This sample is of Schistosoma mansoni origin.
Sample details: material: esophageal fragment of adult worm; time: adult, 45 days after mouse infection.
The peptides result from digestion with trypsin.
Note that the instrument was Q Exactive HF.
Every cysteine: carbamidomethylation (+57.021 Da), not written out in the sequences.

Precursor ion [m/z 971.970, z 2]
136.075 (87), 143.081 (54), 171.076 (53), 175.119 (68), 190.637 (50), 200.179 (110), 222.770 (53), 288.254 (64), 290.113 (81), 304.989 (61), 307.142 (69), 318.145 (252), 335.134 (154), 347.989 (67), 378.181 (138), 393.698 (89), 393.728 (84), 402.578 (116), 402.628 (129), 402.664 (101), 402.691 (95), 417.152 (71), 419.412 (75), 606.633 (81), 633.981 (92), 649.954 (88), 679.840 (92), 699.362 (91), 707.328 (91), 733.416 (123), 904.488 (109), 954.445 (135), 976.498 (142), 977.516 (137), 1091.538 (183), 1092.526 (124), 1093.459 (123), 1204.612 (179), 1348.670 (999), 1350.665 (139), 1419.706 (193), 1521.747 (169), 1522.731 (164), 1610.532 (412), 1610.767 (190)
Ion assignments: y7 at 733.416; y9 at 976.498; y10 at 1091.538; y11 at 1204.612; y13 at 1348.670; y14 at 1419.706; b2-H2O at 171.076; b3-H2O at 318.145
Possible sequences:
1. STFSTAGSLDNEGLNSSKK [0.90]
PTMs: none
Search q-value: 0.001
Measured neutral mass: 1941.925 Da
Residues whose order the peaks leave open: S1-T5, G7-S8, N11-E12, G13-K19